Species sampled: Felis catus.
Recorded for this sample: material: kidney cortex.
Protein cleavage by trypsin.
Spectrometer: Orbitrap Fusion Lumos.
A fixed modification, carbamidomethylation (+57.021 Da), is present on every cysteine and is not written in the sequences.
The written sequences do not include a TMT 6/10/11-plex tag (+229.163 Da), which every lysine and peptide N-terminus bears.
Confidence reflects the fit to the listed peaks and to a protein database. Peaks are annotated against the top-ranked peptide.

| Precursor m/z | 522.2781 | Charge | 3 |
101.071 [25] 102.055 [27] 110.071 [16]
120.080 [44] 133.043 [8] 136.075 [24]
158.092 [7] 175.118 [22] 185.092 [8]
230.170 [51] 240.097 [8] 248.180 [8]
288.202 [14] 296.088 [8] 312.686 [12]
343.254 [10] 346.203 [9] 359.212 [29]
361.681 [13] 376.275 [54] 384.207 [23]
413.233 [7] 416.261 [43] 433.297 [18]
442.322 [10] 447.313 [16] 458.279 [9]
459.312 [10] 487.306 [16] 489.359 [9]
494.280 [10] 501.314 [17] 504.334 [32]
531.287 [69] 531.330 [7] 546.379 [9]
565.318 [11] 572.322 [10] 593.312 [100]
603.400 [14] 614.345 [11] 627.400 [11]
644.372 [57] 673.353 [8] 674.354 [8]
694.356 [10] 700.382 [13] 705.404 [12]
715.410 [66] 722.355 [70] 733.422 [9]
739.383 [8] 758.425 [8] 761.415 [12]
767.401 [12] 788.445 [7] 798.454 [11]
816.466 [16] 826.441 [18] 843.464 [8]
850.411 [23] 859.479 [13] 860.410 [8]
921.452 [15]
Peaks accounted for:
* 175.118 = y1 +R
* 288.202 = y2 +L
* 416.261 = y3 +Q
* 531.287 = y4 +D
* 644.372 = y5 +L
* 715.410 = y6 +A
* 843.464 = y7 +Q
* 359.212 = b1 +E
* 593.312 = b3 +YA
* 722.355 = b4 +E
* 850.411 = b5 +Q
* 921.452 = b6 +A
* 158.092 = y1-17
* 826.441 = y7-17
* 413.233 = y7-18^2+
* 494.280 = a2
* 565.318 = a3
* 694.356 = a4
* 101.071 = imm Q
* 102.055 = imm E
* 136.075 = imm Y
* 230.170 = whole tag
ID: EYAEQALDQLR [0.99]
Modified residues: only the fixed ones; Formula: C65[13C]4H110N17[15N]O23; Theoretical neutral mass: 1563.8096 Da; Error: +1.8 ppm; Share of listed intensity explained: 55%; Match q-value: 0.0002; Residues whose order the peaks leave open: Y2-A3